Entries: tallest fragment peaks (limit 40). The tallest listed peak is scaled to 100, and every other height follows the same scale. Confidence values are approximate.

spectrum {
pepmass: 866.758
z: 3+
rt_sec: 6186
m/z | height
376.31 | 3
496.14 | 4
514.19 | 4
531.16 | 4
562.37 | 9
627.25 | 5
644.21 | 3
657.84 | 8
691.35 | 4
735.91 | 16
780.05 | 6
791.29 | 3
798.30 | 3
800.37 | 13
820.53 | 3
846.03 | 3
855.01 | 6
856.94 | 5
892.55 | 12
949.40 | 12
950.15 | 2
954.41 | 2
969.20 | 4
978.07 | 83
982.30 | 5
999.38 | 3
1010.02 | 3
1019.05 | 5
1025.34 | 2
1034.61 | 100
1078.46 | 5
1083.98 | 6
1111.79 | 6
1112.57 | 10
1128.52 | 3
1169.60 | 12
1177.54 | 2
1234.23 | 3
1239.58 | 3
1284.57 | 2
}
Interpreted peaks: 376.31 -> y1 | 562.37 -> y3 | 691.35 -> y4 | 820.53 -> y5 | 949.40 -> y6 | 1078.46 -> y7 | 1177.54 -> y8 | 657.84 -> y9++ | 735.91 -> y11++ | 800.37 -> y12++ | 856.94 -> y13++ | 892.55 -> y14++ | 978.07 -> y16++ | 1034.61 -> y17++ | 1083.98 -> y18++ | 1112.57 -> y19++ | 1169.60 -> y20++ | 1234.23 -> y21++ | 531.16 -> b5 | 644.21 -> b6 | 999.38 -> b10 | 1128.52 -> b11 | 1284.57 -> b13 | 954.41 -> b18++ | 1019.05 -> b19++ | 514.19 -> b5-NH3 | 627.25 -> b6-NH3 | 798.30 -> b8-NH3 | 1010.02 -> b19-H2O++
Peptide candidates:
1) MENGVLGNALEGVHVEEEEGEK(tmt) - almost certain
Molecular formula: C106[13C]4H177N28[15N]O41S
Intensity explained: 89%
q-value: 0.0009
Source protein: Nuclear autoantigenic sperm protein (NASP, P49321)
Residues: 101-122
Organism: Homo sapiens
Observed mass: 2597.252 Da

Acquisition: The sample was taken from Homo sapiens. Recorded for this sample: run type: fraction series; strain: Jurkat; material: cells; health: T-cell acute lymphoblastic leukemia cell line; time: 4 hours; tmt channels: vehicle (DMSO) x3, ALV1 1 µM, ALV2 1 µM; fraction: 2. Proteolysis: trypsin. These are CID spectra acquired on Orbitrap Fusion Lumos. Fragment m/z values are accurate only to about 0.5.